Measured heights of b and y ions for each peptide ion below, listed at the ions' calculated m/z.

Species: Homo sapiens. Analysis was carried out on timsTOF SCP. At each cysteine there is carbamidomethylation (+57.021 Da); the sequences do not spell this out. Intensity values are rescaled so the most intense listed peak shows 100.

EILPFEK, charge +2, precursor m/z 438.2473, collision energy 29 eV
243.134 / 55 = b2
276.155 / 25 = y2
423.224 / 100 = y3
520.277 / 97 = y4
633.361 / 34 = y5
746.445 / 32 = y6

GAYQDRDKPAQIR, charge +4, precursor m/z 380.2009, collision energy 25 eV
288.203 / 29 = y2
292.129 / 35 = b3
292.679 / 43 = y5++
356.727 / 46 = y6++
403.675 / 13 = b7++
416.262 / 35 = y3
487.299 / 94 = y4
492.291 / 41 = y8++
516.249 / 64 = b9++
549.804 / 100 = y9++
584.352 / 59 = y5
613.834 / 38 = y10++
695.365 / 46 = y11++
712.446 / 18 = y6
806.343 / 34 = b7
827.473 / 32 = y7

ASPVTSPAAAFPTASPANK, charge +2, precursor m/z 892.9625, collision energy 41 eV
256.129 / 100 = b3
355.198 / 85 = b4
429.246 / 43 = y4
456.245 / 69 = b5
516.278 / 34 = y5
543.277 / 76 = b6
587.315 / 45 = y6
711.367 / 52 = b8
782.404 / 30 = b9
785.415 / 74 = y8
853.441 / 41 = b10
932.484 / 51 = y9
1000.510 / 14 = b11
1003.521 / 10 = y10
1074.558 / 32 = y11
1242.648 / 22 = y13
1329.680 / 25 = y14
1356.679 / 21 = b15
1430.727 / 24 = y15

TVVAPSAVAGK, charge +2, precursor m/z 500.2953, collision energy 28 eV
201.123 / 12 = b2
300.192 / 18 = b3
371.229 / 26 = b4
374.240 / 15 = y4
445.277 / 14 = y5
532.309 / 14 = y6
629.362 / 100 = y7
700.399 / 34 = y8
799.467 / 59 = y9
898.536 / 10 = y10

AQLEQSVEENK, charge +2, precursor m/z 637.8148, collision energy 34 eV
261.156 / 73 = y2
313.187 / 65 = b3
390.198 / 59 = y3
442.230 / 38 = b4
519.241 / 43 = y4
618.309 / 77 = y5
705.341 / 100 = y6
833.400 / 93 = y7
962.443 / 62 = y8
1075.527 / 22 = y9

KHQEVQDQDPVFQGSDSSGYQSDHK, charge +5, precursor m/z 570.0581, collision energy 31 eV
266.161 / 54 = b2
284.172 / 57 = y2
375.698 / 50 = b6++
394.220 / 55 = b3
433.212 / 87 = b7++
461.207 / 5 = y8++
486.231 / 43 = y4
504.723 / 11 = y9++
523.262 / 15 = b4
554.755 / 67 = b9++
562.236 / 5 = y10++
603.281 / 62 = b10++
605.752 / 78 = y11++
614.289 / 50 = y5
622.331 / 42 = b5
634.263 / 51 = y12++
652.815 / 61 = b11++
698.292 / 100 = y13++
750.389 / 33 = b6
771.826 / 49 = y14++
777.353 / 42 = y6
834.374 / 38 = y7
865.416 / 59 = b7
921.406 / 37 = y8
1108.502 / 35 = b9